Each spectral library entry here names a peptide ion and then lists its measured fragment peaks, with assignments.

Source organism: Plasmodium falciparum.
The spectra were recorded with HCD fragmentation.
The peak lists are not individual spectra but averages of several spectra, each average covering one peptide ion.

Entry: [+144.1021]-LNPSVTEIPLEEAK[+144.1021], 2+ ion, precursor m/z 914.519
1456.808(92) = y12|1173.654(157) = y9|998.573(81) = b8|943.563(114) = y7|885.484(164) = b7|
847.479(77)|841.418(90)|830.478(1000) = y6|747.323(65)|655.393(108) = b5|
637.382(130) = b5-H2O|630.325(315)|620.341(138) = y4|602.325(82) = y4-H2O|556.324(153) = b4|
538.311(104) = b4-H2O|515.303(80)|514.252(127) = internal PSVTE|503.253(76)|491.297(151) = y3|
458.313(234)|430.317(121)|390.167(69)|388.269(304)|372.238(352) = b2|
362.253(291) = y2|345.227(256) = y2-NH3|291.216(768) = y1|274.153(110)|259.154(79)|
258.194(167) = b1|247.130(72)|246.158(85)|244.094(76)|243.135(106) = internal EI|
232.142(107)|231.098(69) = internal TE|230.199(109) = a1|230.114(139)|229.094(65)|
228.182(72)|228.135(118)|215.140(147) = internal EI-CO|213.088(87) = internal TE-H2O|212.104(137) = internal NP|
211.145(72) = internal IP|202.083(63)|201.124(139) = internal VT|200.140(143)|197.129(91)|
186.124(63)|184.097(65)|183.150(69) = internal IP-CO|183.114(73) = internal VT-H2O|175.120(152)|
163.119(71)|147.113(102)|145.109(412) = cleaved tag|136.076(362)|133.044(64)|
129.103(236)|110.072(288)|102.055(83) = immonium E|101.071(91)
Probability correct: 99%

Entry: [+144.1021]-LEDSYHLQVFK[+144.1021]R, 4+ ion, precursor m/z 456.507
934.598(90) = y6|821.513(161) = y5|804.488(53) = y5-NH3|790.495(97)|752.360(124) = b5|
734.350(184) = b5-H2O|724.366(110) = a5|718.893(63) = y10++|706.354(52)|693.455(177) = y4|
677.412(57)|661.382(44) = y9++|617.863(37) = y8++|594.386(135) = y3|589.296(410) = b4|
577.360(52) = y3-NH3|571.286(276) = b4-H2O|561.302(64) = a4|560.306(38)|536.332(369) = y7++|
535.326(37)|534.354(50)|516.608(41)|502.264(620) = b3|500.260(41)|
467.802(1000) = y6++|466.800(74)|452.004(44) = parent-H2O++++|450.284(61)|447.317(37) = y2|
445.214(87) = b6++|441.255(55) = y9+++|438.284(48)|431.216(50)|430.291(44) = y2-NH3|
411.260(334) = y5++|404.300(43)|402.748(249) = y5-NH3++|402.255(160)|387.283(37)|
387.237(95) = b2|361.199(60)|359.242(52) = a2|357.890(212) = y7+++|347.231(96) = y4++|
301.200(63)|301.130(43) = internal YH|291.215(172)|258.194(88) = b1|251.151(141) = internal HL|
242.150(105) = internal LQ|230.198(44) = a1|228.182(40)|223.156(165) = internal HL-CO|223.108(55)|
215.140(54)|200.140(56)|183.113(52)|178.134(60)|175.119(243) = y1|
158.093(42) = y1-NH3|145.108(156) = cleaved tag|136.076(503) = immonium Y|110.072(861) = immonium H
Probability correct: 99%

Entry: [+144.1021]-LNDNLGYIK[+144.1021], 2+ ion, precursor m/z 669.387
1193.663(80)|1080.583(91) = y8|1047.560(40) = b8|966.537(69) = y7|934.470(99) = b7|
933.473(32)|906.477(46) = a7|851.510(340) = y6|834.482(53) = y6-NH3|771.410(220) = b6|
737.467(163) = y5|731.515(29)|714.389(211) = b5|708.418(29)|708.345(35)|
686.396(83) = a5|660.874(476) = parent-NH3++|660.380(201) = parent-H2O++|659.876(61)|656.737(50)|
649.367(33)|647.901(43)|647.384(57)|646.881(41)|641.407(29)|
636.845(53)|636.347(32)|634.360(45)|632.383(35)|624.383(756) = y4|
624.323(33)|623.401(119)|601.305(489) = b4|592.320(31)|588.310(82)|
584.278(70) = b4-NH3|573.313(47) = a4|567.362(200) = y3|556.284(33)|546.656(47)|
540.365(33)|519.299(57)|517.309(64)|506.306(32)|487.262(914) = b3|
454.279(45)|427.278(50)|415.253(186)|405.257(32)|404.298(535) = y2|
389.262(32)|378.245(36)|372.235(86) = b2|341.015(30)|301.198(31)|
291.214(1000) = y1|274.189(34) = y1-NH3|246.192(86)|230.197(33) = a1|226.118(41)|
145.109(221) = cleaved tag|136.075(62) = immonium Y|136.062(29)|110.071(56)
Probability correct: 99%

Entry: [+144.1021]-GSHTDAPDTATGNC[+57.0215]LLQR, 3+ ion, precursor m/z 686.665
1032.520(118) = y9|961.489(391) = y8|944.460(59) = y8-NH3|925.415(66) = b8|892.573(54)|
860.441(531) = y7|843.411(97) = y7-NH3|803.419(196) = y6|730.424(109)|713.334(884) = b6|
711.327(82)|695.324(146) = b6-H2O|689.377(242) = y5|666.412(69)|664.894(219)|
664.324(57) = y12-H2O++|655.887(133)|642.296(1000) = b5|640.288(83)|633.367(65)|
624.289(194) = b5-H2O|590.769(56) = b11-H2O++|549.253(50) = b10++|540.250(86) = b10-H2O++|529.346(268) = y4|
513.735(63) = b9++|509.257(96) = b4-H2O|504.729(316) = b9-H2O++|495.724(59)|483.243(75)|
463.211(185) = b8++|461.321(65)|454.207(96) = b8-H2O++|426.221(194) = b3|416.262(244) = y3|
408.212(69) = b3-H2O|405.698(113) = b7++|404.298(50)|398.227(182) = a3|367.161(59)|
362.253(86)|357.171(156) = b6++|348.165(100) = b6-H2O++|325.161(52)|321.652(221) = b5++|
314.134(65) = internal PDT|312.646(146) = b5-H2O++|303.178(84) = y2|299.639(88)|296.124(223) = internal PDT-H2O|
291.215(236)|286.150(55) = y2-NH3|276.655(76)|270.108(54)|264.138(103) = b4++|
255.133(102) = b4-H2O++|241.135(54)|217.081(70) = internal TD|213.615(116) = b3++|213.087(167) = internal PD|
199.617(214)|175.119(73) = y1|145.108(78) = cleaved tag|110.071(52) = immonium H
Probability correct: 99%

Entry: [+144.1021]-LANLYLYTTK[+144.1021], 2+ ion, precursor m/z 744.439
932.521(316) = y6|909.563(66)|907.503(53)|849.403(60)|832.502(193) = b6|
810.493(87)|780.383(66)|769.459(319) = y5|736.422(48)|721.407(110)|
720.906(103)|719.420(327) = b5|711.897(52)|709.401(76)|691.432(106) = a5|
681.315(218)|677.412(68)|676.347(51)|656.373(753) = y4|655.373(41)|
653.316(121)|647.432(44)|638.363(86) = y4-H2O|574.331(55)|567.341(60)|
563.261(170)|558.294(63)|556.357(933) = b4|532.301(75)|530.300(41)|
528.972(44)|528.362(443) = a4|518.251(208)|511.827(48)|493.310(727) = y3|
490.255(72)|485.284(67)|473.284(59)|449.283(61)|444.254(55)|
443.273(947) = b3|442.273(43)|415.278(99) = a3|404.299(270)|402.247(100)|
398.252(74)|392.263(675) = y2|391.200(41) = internal NLY|374.251(117) = y2-H2O|348.235(121)|
329.230(64) = b2|291.215(1000) = y1|258.192(86) = b1|249.159(50)|246.193(101)|
244.177(61)|230.198(53) = a1|228.182(41)|186.087(45) = internal AN|175.119(48)|
145.109(368) = cleaved tag|136.076(273) = immonium Y|130.065(57)|110.071(78)
Probability correct: 99%